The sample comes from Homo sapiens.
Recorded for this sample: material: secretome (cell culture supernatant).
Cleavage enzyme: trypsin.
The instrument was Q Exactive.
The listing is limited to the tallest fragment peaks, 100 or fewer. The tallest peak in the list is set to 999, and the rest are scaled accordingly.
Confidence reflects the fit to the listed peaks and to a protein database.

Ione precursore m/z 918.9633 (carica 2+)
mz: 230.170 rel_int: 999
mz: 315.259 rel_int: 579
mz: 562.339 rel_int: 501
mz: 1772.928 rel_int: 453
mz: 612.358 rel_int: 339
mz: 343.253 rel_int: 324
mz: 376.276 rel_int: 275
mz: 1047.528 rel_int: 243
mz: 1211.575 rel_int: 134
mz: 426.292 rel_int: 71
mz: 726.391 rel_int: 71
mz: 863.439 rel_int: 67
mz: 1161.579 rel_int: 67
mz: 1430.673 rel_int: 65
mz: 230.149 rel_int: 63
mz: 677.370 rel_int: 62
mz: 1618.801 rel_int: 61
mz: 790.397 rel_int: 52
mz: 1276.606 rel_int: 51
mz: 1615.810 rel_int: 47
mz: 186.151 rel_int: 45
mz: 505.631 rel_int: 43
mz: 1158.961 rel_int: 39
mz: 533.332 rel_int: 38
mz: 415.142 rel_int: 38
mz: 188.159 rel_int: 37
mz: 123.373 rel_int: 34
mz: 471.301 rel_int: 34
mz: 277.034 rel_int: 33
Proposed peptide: (tmt)-IM(ox)ADNPSWDGEK(tmt) (0.99)
Modified residues: a TMT 6/10/11-plex tag on the N-terminus, oxidation on M2 and a TMT 6/10/11-plex tag on K12 | Formula: C74[13C]8H127N17[15N]2O26S | Theoretical neutral mass: 1835.9129 Da | Precursor mass error: -0.5 ppm | Intensity explained: 77% | Cleavages seen: 8 of 11 | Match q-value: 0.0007 | Protein match: Pre-mRNA-processing-splicing factor 8 (PRPF8, Q6P2Q9) | Position in protein: 2199-2210
Labelled peaks: whole tag (230.17); a1 (315.26); y3 (562.34); b4-CH4SO (612.36); b1 (343.25); y1 (376.28); y7 (1047.53); b2-CH4SO (426.29); y5 (863.44); y8 (1161.58); y11-CH4SO (1430.67); y4 (677.37); b5 (790.40); y9 (1276.61); a3 (533.33)